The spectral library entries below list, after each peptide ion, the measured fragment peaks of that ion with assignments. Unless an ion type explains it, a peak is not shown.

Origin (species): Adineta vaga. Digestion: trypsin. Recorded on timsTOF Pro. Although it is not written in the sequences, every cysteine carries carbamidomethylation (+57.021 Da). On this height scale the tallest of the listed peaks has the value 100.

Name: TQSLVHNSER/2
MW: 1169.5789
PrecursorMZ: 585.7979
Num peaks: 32
230.114 5 b2
299.135 7 b3-H2O
304.163 2 y2
317.145 12 b3
371.188 2 y6^2
391.194 5 y3
402.235 2 a4
412.220 8 b4-H2O
430.229 6 b4
437.250 3 internal SLVH
468.186 2 internal HNSE
488.212 5 y4-NH3
501.304 3 a5
505.237 26 y4
526.270 4 y9-H2O^2
526.761 7 y9-NH3^2
529.297 3 b5
576.791 9 precursor-H2O^2
625.270 7 y5-NH3
638.359 2 a6
642.296 80 y5
666.359 3 b6
741.364 59 y6
780.399 3 b7
854.448 25 y7
867.425 2 b8
924.455 8 y8-NH3
941.481 100 y8
996.476 2 b9
1052.516 2 y9-NH3
1069.538 10 y9
1170.588 83 precursor
How sure: high, 99%

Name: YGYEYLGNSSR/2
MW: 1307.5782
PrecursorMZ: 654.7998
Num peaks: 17
265.118 4 internal YE-CO
293.115 4 internal YE
384.158 14 b3
463.224 7 y4
495.191 4 b4-H2O
513.201 21 b4
520.251 64 y5
633.332 82 y6
676.265 4 b5
778.383 6 y7-H2O
789.339 5 b6
796.393 100 y7
907.416 9 y8-H2O
925.438 50 y8
1088.506 11 y9
1145.526 8 y10
1146.521 10 y10+i
How sure: high, 99%

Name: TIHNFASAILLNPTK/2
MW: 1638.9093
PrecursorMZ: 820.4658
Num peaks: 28
345.214 9 y3
352.198 7 b3
459.256 5 y4
466.240 7 b4
470.218 1 internal HNFA
572.341 3 y5
585.314 3 a5
613.309 7 b5
684.349 8 b6
685.424 5 y6
753.367 2 b7-H2O
771.387 2 b7
798.515 3 y7
811.455 4 precursor-H2O^2
824.409 2 b8-H2O
842.413 7 b8
869.546 4 y8
955.496 6 b9
956.580 8 y9
1027.615 10 y10
1068.585 5 b10
1174.684 5 y11
1181.675 3 b11
1288.732 5 y12
1295.709 2 b12
1408.767 6 y13-NH3
1425.788 44 y13
1639.917 100 precursor
How sure: high, 99%

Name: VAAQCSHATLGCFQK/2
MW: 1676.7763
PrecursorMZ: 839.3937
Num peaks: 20
530.240 1 b5
582.268 3 y4
639.293 3 y5
710.314 1 y12-NH3^2
752.373 2 y6
825.370 2 b8
830.379 5 precursor-H2O^2
853.424 3 y7
924.464 2 y8
926.413 2 b9
1061.534 1 y9
1096.523 1 b11
1148.545 1 y10
1256.543 1 b12
1308.580 2 y11
1419.625 3 y12-NH3
1436.638 4 y12
1507.675 10 y13
1578.708 4 y14
1677.782 100 precursor
How sure: high, 99%